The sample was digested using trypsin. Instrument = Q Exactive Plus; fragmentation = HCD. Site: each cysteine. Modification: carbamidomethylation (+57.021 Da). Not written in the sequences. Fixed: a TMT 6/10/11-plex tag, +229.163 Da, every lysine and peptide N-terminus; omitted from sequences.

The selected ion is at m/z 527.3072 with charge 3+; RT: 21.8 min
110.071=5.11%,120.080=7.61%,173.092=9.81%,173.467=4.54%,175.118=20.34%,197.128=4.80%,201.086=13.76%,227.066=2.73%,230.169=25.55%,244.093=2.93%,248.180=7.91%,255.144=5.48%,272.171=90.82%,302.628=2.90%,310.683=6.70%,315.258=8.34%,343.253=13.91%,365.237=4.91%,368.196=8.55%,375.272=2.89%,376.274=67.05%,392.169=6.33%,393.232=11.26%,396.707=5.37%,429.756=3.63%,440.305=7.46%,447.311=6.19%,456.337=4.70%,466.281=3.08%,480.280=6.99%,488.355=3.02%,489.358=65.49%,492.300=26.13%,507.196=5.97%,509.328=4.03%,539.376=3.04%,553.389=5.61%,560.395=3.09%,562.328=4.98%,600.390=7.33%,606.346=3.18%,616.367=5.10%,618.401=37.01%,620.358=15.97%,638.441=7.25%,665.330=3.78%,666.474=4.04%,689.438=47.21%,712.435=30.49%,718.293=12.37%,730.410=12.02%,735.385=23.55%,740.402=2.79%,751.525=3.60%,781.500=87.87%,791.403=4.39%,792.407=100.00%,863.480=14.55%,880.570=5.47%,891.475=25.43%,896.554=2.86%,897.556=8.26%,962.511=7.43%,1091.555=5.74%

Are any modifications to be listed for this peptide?
No modifications to list.

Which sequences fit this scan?
YVQDGVAELK, secure

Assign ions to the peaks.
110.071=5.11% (unassigned),120.080=7.61% (unassigned),173.092=9.81% (int(AE-CO)),173.467=4.54% (unassigned),175.118=20.34% (unassigned),197.128=4.80% (unassigned),201.086=13.76% (int(AE)),227.066=2.73% (unassigned),230.169=25.55% (tag ion),244.093=2.93% (int(QD)),248.180=7.91% (unassigned),255.144=5.48% (unassigned),272.171=90.82% (unassigned),302.628=2.90% (unassigned),310.683=6.70% (unassigned),315.258=8.34% (unassigned),343.253=13.91% (unassigned),365.237=4.91% (a1),368.196=8.55% (unassigned),375.272=2.89% (unassigned),376.274=67.05% (y1),392.169=6.33% (unassigned),393.232=11.26% (b1),396.707=5.37% (unassigned),429.756=3.63% (unassigned),440.305=7.46% (unassigned),447.311=6.19% (unassigned),456.337=4.70% (unassigned),466.281=3.08% (unassigned),480.280=6.99% (unassigned),488.355=3.02% (unassigned),489.358=65.49% (y2),492.300=26.13% (b2),507.196=5.97% (unassigned),509.328=4.03% (unassigned),539.376=3.04% (unassigned),553.389=5.61% (unassigned),560.395=3.09% (unassigned),562.328=4.98% (unassigned),600.390=7.33% (y3-H2O),606.346=3.18% (unassigned),616.367=5.10% (unassigned),618.401=37.01% (y3),620.358=15.97% (b3),638.441=7.25% (unassigned),665.330=3.78% (unassigned),666.474=4.04% (unassigned),689.438=47.21% (y4),712.435=30.49% (unassigned),718.293=12.37% (unassigned),730.410=12.02% (unassigned),735.385=23.55% (b4),740.402=2.79% (unassigned),751.525=3.60% (unassigned),781.500=87.87% (unassigned),791.403=4.39% (unassigned),792.407=100.00% (b5),863.480=14.55% (a6),880.570=5.47% (unassigned),891.475=25.43% (b6),896.554=2.86% (unassigned),897.556=8.26% (unassigned),962.511=7.43% (b7),1091.555=5.74% (b8)
Likely interfering peptide: IPVVIER (2+), giving y1 175.118, b2 440.305, b3 539.376, b4 638.441, y6 712.435, b5 751.525, b6 880.570